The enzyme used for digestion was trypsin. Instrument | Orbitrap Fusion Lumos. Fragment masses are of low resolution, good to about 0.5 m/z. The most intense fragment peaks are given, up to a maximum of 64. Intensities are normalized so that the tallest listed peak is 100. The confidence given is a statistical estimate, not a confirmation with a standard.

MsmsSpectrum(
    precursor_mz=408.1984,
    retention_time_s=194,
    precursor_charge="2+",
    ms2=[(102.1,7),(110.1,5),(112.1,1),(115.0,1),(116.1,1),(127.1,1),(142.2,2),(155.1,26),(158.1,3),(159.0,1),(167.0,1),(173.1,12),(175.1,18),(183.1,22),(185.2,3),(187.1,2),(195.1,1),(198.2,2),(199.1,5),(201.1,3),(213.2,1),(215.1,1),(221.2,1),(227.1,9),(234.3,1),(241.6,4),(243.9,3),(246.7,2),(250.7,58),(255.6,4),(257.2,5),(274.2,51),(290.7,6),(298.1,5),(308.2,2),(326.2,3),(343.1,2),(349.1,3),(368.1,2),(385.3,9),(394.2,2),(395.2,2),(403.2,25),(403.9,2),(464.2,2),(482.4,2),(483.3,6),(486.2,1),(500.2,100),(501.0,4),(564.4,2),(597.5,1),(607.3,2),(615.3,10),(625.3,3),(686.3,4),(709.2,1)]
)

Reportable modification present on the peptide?
No modifications to list.

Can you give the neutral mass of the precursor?
814.382 Da, the result of (m/z minus 1.00728) times 2.

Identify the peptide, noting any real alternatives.
EADPEVR (confidence 0.99)

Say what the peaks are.
y4 = 500.2, y4^2+ = 250.7, y2 = 274.2, y3 = 403.2, b2-18 = 183.1, y1 = 175.1, a2 = 173.1, y5 = 615.3, y3-18 = 385.3, a1 = 102.1, y4-17 = 483.3, b3-18 = 298.1, y2-17 = 257.2, y6 = 686.3, b2 = 201.1, y1-17 = 158.1, y5^2+ = 308.2, b4-18 = 395.2